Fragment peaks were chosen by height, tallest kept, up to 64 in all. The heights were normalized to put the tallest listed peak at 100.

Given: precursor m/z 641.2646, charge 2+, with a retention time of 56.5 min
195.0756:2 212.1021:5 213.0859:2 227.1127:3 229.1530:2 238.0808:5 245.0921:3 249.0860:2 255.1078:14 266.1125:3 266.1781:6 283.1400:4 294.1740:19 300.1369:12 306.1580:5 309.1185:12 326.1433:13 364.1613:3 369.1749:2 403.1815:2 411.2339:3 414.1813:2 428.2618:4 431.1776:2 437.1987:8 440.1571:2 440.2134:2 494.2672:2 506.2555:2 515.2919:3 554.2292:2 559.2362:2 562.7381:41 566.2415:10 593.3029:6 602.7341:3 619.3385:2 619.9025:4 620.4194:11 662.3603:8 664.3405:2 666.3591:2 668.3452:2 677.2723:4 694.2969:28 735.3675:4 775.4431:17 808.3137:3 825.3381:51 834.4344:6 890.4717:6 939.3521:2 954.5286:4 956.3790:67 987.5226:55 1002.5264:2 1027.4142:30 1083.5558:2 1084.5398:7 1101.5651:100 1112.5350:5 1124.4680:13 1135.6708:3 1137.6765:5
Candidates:
* [+43.0058]-NPAMMQEMMR [99%]
Modifications: carbamylation on the N-terminus
Formula: C49H84N16O16S4
Monoisotopic mass: 1280.5134 Da
Error: +1.0 ppm
Bond coverage: 8 of 9
Observed mass: 1280.515 Da
Stretches of unproven order: M9-R10
Peak labels:
y(2)	306.1580
y(3)	437.1987
y(4)	566.2415
y(5)	694.2969
y(6)	825.3381
y(7)	956.3790
y(8)	1027.4142
y(9)	1124.4680
y(9)(2+)	562.7381
b(2)	255.1078
b(3)	326.1433
y(5)-NH3	677.2723
y(6)-NH3	808.3137
y(7)-NH3	939.3521
y(9)-NH3(2+)	554.2292
b(2)-NH3	238.0808
b(3)-NH3	309.1185
b(4)-NH3	440.1571
a(2)	227.1127
internal-PAM	300.1369
internal-PAMM	431.1776
internal-PAMMQ	559.2362

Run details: The sample comes from Homo sapiens. Experimental condition: strain: BT-474; material: cultured breast cancer cells; extract: full proteome, hydrophilic strong anion exchange fractionation; fraction: 5. Protein digestion was performed with trypsin. Precursors were fragmented using HCD.